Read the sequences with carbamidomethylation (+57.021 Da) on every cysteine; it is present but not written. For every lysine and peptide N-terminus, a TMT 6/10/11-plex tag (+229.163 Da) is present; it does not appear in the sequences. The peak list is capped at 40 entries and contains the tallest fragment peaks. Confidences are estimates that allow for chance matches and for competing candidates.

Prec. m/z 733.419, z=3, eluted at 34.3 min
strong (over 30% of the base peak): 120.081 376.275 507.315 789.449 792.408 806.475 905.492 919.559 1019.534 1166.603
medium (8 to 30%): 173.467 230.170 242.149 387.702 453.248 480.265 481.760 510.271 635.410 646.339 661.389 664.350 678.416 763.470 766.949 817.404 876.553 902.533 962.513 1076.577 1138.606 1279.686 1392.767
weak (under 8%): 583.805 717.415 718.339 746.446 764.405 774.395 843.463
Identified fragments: {"376.28": "y1", "806.48": "y5", "919.56": "y6", "1166.60": "b8", "583.81": "b8²⁺", "1279.69": "b9", "1392.77": "b10", "789.45": "y5-NH3", "902.53": "y6-NH3", "1019.53": "b7-H2O", "510.27": "b7-H2O²⁺", "1138.61": "a8", "230.17": "tag ion"}
Best candidate: NNTDLLHEIITSLEK (prob. 0.90)
Modified residues: only the fixed ones; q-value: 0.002; Protein match: Putative ankyrin repeat protein (CTHT_0015010, G0S1V9); Species: Chaetomium thermophilum; Observed mass: 2197.235 Da

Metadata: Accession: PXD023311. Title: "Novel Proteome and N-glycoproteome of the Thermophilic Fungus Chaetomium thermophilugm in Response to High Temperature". The sample analysed here came from Thermochaetoides thermophila. The sample: strain: CGMCC 3.17990; material: mycelium; medium: CCM medium; time: 3 days growth; temperature: 30, 50 and 55 °C mixed in one TMT set; fraction: 16. enzyme=trypsin. These are HCD spectra acquired on Q Exactive Plus.